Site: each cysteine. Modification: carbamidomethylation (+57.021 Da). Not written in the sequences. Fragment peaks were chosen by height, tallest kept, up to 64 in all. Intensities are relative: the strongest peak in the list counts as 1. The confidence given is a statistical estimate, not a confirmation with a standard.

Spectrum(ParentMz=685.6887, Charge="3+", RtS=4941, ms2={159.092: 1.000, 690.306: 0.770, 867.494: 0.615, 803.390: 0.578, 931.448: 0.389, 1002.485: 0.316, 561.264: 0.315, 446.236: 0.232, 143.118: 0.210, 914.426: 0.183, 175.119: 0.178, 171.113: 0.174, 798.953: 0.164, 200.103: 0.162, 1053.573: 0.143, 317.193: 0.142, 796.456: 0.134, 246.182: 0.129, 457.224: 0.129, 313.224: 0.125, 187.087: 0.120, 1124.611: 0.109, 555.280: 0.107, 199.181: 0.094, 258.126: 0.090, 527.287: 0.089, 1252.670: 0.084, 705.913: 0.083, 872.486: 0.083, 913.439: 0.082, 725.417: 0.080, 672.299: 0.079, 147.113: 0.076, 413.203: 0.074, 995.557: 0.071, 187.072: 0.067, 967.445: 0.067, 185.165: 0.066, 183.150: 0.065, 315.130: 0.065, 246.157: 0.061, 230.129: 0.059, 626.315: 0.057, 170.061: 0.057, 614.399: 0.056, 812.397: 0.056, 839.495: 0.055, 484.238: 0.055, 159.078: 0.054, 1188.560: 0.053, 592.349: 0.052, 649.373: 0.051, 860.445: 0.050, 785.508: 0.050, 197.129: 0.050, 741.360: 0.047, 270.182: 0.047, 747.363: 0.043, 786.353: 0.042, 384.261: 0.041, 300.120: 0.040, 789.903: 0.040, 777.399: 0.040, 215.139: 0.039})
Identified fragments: y_1 +R (175.119); y_2 +A (246.157); y_3 +A (317.193); y_4 +E (446.236); y_5 +D (561.264); y_6 +E (690.306); y_7 +I (803.390); y_8 +Q (931.448); y_9 +A (1002.485); y_10 +W (1188.560); b_3 +KLA (313.224); b_7 (725.417); b_8 +A (796.456); b_9 +A (867.494); b_10 +W (1053.573); b_10^2 (527.287); b_11 +A (1124.611); b_12 +Q (1252.670); y_6-18 (672.299); y_8-18 (913.439); y_8-17 (914.426); y_8-18^2 (457.224); b_4-17^2 (197.129); a_9 (839.495); DA-28 internal (159.078); DA internal (187.072); AQ internal (200.103); AW-28 internal (230.129); AW internal (258.126); PISD internal (413.203); PISDA internal (484.238); PISDAA internal (555.280); imm. W (159.092)
Candidate peptides:
  KLAPISDAAWAQIEDEAAR (prob. 99%)
Mods: none
Bonds covered: 13 of 18
Protein: Linocin_M18 bacteriocin protein (Pden_4015, A1B987)
Protein positions: 7-25
Taxon: Paracoccus denitrificans
Measured neutral mass: 2054.044 Da
Order not fixed by the main ion series: K1-A3, P4-D7

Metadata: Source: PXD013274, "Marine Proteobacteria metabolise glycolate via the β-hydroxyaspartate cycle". The sample was sourced from Paracoccus denitrificans PD1222. Recorded for this sample: strain: PD1222; material: cells; time: mid-exponential phase; extract: SDS lysate, tryptic peptides (SP3). Cleavage enzyme: trypsin. Note that the instrument was Q Exactive.